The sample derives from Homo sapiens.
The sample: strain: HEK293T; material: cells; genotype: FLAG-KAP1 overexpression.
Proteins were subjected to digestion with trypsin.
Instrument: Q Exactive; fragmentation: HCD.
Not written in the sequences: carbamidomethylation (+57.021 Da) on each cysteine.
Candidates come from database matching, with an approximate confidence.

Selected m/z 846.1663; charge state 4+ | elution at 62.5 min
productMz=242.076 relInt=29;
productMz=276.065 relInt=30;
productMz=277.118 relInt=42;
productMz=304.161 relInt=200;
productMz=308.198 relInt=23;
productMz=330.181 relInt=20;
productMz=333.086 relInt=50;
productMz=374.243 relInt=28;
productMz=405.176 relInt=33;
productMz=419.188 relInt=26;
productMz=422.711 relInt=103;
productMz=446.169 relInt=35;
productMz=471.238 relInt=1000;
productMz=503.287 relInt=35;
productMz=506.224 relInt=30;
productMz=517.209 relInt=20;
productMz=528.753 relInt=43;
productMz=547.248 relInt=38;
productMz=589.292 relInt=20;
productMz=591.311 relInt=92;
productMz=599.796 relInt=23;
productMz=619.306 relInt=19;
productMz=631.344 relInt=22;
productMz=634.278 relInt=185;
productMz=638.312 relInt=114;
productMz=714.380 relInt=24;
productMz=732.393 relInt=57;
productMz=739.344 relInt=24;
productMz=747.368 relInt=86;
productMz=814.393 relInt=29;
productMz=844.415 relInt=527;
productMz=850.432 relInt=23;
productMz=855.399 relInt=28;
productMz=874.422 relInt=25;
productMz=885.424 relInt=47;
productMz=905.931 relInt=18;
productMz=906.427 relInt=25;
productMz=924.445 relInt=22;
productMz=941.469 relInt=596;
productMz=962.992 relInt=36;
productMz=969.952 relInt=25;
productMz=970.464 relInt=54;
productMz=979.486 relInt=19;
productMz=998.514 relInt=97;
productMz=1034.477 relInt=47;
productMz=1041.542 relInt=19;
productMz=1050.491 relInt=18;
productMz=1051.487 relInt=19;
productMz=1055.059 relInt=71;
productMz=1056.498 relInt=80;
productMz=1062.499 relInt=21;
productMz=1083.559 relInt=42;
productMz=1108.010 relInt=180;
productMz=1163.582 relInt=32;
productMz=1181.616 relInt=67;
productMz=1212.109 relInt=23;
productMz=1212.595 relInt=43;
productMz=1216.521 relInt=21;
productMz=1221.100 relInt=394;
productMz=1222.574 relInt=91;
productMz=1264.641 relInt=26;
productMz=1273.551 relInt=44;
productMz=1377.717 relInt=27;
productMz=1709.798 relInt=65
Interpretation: LIFEQTPALTKHEWTEALGCDPPLSQDER
Assignment confidence: 99%
PTMs: only the fixed ones; Chemical formula: C149H229N39O49S; Precursor mass error: +0.4 ppm; Cleavages seen: 16 of 28
Assigned peaks:
| m/z | ion |
|---|---|
| 304.161 | y2 |
| 419.188 | y3 |
| 547.248 | y4 |
| 634.278 | y5 |
| 747.368 | y6 |
| 844.415 | y7 |
| 422.711 | y7²⁺ |
| 941.469 | y8 |
| 471.238 | y8²⁺ |
| 1056.498 | y9 |
| 528.753 | y9²⁺ |
| 1216.521 | y10 |
| 1273.551 | y11 |
| 374.243 | b3 |
| 503.287 | b4 |
| 631.344 | b5 |
| 732.393 | b6 |
| 962.992 | b16²⁺ |
| 998.514 | b17²⁺ |
| 1055.059 | b18²⁺ |
| 1083.559 | b19²⁺ |
| 1163.582 | b20²⁺ |
| 1221.100 | b21²⁺ |
| 814.393 | b21³⁺ |
| 924.445 | y8-NH3 |
| 714.380 | b6-H2O |
| 1212.595 | b21-NH3²⁺ |
| 276.065 | int. CD |
| 277.118 | int. FE |
| 308.198 | int. PPL |
| 333.086 | int. GCD |
| 405.176 | int. FEQ |
| 446.169 | int. LGCD |
| 506.224 | int. FEQT |
| 638.312 | int. PPLSQD |